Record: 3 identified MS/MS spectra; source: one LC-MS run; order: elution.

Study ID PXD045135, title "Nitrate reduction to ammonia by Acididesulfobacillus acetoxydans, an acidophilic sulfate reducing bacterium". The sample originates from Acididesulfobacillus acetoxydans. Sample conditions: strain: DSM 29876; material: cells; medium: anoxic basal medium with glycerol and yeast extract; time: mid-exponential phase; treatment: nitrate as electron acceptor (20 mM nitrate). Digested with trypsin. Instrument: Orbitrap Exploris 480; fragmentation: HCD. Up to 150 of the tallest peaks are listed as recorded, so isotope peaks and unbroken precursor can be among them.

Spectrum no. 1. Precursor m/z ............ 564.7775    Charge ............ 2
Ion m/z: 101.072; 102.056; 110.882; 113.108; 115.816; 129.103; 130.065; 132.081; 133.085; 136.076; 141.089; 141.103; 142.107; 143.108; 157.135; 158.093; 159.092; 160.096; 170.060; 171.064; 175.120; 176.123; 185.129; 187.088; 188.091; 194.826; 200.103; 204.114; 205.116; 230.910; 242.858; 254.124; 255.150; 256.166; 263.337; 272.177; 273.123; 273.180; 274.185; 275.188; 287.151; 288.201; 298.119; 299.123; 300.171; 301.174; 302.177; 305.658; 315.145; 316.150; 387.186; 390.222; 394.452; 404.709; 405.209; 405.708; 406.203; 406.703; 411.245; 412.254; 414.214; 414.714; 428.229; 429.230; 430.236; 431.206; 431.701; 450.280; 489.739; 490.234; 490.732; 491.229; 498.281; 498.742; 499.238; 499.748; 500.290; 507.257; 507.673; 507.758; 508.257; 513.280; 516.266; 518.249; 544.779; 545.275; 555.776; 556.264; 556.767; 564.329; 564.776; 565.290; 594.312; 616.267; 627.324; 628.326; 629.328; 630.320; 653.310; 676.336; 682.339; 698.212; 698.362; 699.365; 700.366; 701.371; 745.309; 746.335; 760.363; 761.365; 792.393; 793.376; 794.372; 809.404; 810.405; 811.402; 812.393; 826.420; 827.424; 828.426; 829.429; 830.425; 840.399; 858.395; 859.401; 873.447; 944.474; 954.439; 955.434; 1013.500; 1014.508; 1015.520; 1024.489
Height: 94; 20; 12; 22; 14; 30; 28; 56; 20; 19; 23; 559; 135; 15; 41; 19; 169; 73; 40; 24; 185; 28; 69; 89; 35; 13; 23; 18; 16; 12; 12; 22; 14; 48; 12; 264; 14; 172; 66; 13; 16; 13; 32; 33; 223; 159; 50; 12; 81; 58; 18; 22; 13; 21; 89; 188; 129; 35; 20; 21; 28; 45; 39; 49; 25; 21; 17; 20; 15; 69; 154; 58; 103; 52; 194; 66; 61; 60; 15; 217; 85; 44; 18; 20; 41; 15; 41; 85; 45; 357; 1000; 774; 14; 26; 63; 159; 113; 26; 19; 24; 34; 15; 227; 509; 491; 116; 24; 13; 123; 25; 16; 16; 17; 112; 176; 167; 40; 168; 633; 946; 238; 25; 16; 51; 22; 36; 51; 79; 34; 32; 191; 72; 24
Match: NRIEYYDR
Confidence: high
Ions assigned: 102.06 [imm(E)]; 136.08 [imm(Y)]; 158.09 [y1-NH3]; 175.12 [y1]; 176.12 [y1+i]; 254.12 [b2-NH3]; 273.12 [y2-NH3]; 498.74 [y7-H2O(2+)]; 499.24 [y7-NH3(2+)]; 507.76 [y7(2+)]; 508.26 [y7(2+)+i]; 513.28 [b4]; 555.78 [precursor-H2O(2+)]; 556.26 [precursor-NH3(2+)]; 556.77 [precursor-NH3(2+)+i]; 564.78 [precursor(2+)]; 616.27 [y4]; 676.34 [b5]; 745.31 [y5]; 840.40 [y6-H2O]; 858.40 [y6]; 859.40 [y6+i]; 954.44 [b7]; 955.43 [b7+i]; 1014.51 [y7]; 1015.52 [y7+i]
Likely co-fragmented peptide: IWQAESHVR/2 at m/z 563.30, with 300.17 [b2]; 411.25 [y3]; 428.23 [b3]; 498.28 [y4]; 627.32 [y5]; 698.36 [y6]; 826.42 [y7]

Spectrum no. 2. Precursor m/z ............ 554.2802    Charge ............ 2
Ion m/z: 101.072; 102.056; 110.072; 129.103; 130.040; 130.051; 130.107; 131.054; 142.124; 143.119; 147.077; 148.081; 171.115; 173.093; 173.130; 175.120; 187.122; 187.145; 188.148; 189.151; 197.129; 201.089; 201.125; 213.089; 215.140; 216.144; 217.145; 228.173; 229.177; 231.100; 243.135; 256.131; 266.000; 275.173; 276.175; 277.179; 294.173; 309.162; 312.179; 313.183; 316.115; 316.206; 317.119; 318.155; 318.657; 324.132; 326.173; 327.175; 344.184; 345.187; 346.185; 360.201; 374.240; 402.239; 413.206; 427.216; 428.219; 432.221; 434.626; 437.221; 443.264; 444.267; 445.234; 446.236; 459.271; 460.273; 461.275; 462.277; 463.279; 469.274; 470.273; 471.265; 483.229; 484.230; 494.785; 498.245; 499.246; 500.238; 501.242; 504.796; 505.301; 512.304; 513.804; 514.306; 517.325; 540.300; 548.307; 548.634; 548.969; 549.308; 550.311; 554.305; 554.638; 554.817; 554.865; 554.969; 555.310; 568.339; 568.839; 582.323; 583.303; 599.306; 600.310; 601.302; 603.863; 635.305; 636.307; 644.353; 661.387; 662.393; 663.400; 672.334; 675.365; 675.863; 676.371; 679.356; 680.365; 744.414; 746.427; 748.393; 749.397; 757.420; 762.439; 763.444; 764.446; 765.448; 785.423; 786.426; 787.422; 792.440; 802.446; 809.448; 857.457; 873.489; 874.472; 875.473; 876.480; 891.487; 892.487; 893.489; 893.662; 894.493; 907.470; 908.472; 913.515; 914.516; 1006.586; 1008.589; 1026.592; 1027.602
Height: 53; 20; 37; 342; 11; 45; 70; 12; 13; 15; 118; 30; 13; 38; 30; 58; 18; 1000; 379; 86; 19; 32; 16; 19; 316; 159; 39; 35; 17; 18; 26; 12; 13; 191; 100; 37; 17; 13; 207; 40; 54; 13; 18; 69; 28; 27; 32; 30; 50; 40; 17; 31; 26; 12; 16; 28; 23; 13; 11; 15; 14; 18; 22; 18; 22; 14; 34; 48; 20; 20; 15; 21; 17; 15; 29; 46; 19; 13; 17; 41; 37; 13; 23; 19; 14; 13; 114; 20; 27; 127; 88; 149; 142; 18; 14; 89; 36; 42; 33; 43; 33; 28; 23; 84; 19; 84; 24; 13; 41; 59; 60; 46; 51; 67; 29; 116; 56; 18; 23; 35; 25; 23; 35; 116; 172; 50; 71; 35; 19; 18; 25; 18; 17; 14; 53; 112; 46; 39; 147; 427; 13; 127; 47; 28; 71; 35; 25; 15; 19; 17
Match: AEDLGYVGGAR
Confidence: fairly high
Ions assigned: 102.06 [imm(E)]; 173.09 [a2]; 175.12 [y1]; 201.09 [b2]; 316.12 [b3]; 317.12 [b3+i]; 360.20 [y4]; 445.23 [y9-H2O(2+)]; 459.27 [y5]; 460.27 [y5+i]; 679.36 [y7]; 680.37 [y7+i]; 792.44 [y8]; 907.47 [y9]; 908.47 [y9+i]
Likely co-fragmented peptide: TLETLSSVKQ/2 at m/z 553.31, with 147.08 [y1]; 215.14 [b2]; 275.17 [y2]; 344.18 [b3]; 374.24 [y3]; 461.28 [y4]; 548.31 [y5]; 661.39 [y6]; 762.44 [y7]; 891.49 [y8]

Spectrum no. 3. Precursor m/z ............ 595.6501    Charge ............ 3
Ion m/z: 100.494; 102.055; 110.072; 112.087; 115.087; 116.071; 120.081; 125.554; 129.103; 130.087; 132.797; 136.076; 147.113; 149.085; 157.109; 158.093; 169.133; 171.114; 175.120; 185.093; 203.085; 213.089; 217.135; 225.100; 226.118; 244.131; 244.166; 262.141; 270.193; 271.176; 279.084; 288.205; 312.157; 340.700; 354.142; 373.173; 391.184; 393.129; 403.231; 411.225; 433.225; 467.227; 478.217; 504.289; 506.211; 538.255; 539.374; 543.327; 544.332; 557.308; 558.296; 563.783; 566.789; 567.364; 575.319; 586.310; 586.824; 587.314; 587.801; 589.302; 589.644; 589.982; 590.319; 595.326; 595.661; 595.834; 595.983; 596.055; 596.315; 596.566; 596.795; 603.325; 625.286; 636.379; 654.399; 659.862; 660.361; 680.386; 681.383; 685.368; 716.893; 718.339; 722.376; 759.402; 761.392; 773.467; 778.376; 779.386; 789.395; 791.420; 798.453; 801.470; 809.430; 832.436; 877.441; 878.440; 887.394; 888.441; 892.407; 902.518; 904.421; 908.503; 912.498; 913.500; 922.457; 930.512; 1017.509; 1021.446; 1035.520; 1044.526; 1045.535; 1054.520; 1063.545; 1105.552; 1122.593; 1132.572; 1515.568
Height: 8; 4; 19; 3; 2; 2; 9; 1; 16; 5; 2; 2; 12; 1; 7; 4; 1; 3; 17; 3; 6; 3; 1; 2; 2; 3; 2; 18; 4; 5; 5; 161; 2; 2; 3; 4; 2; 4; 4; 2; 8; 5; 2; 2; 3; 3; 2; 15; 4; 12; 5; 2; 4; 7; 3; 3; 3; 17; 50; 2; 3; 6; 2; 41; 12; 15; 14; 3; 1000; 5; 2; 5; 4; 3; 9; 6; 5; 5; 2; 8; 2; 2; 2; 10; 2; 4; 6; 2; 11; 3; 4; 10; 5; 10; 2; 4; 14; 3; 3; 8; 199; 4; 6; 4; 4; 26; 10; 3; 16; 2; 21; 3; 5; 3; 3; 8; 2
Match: HSELPVDVVEHPVATR
Confidence: fairly high
Ions assigned: 102.06 [imm(E)]; 110.07 [imm(H)]; 112.09 [imm(R-NH3)]; 157.11 [y1-H2O]; 158.09 [y1-NH3]; 175.12 [y1]; 225.10 [b2]; 340.70 [y6(2+)]; 354.14 [b3]; 467.23 [b4]; 504.29 [y9(2+)]; 543.33 [y5]; 544.33 [y5+i]; 589.64 [precursor-H2O(3+)]; 659.86 [y12(2+)]; 660.36 [y12(2+)+i]; 680.39 [y6]; 681.38 [y6+i]; 778.38 [b7]; 779.39 [b7+i]; 791.42 [y7-H2O]; 809.43 [y7]; 877.44 [b8]; 908.50 [y8]; 1105.55 [b10]; 1122.59 [y10]
Likely co-fragmented peptide: RLPTVSFEDK/2 at m/z 596.32, with 147.11 [y1]; 262.14 [y2]; 270.19 [b2]; 391.18 [y3]; 538.26 [y4]; 567.36 [b5]; 625.29 [y5]; 654.40 [b6]; 801.47 [b7]; 922.46 [y8]; 930.51 [b8]; 1045.54 [b9]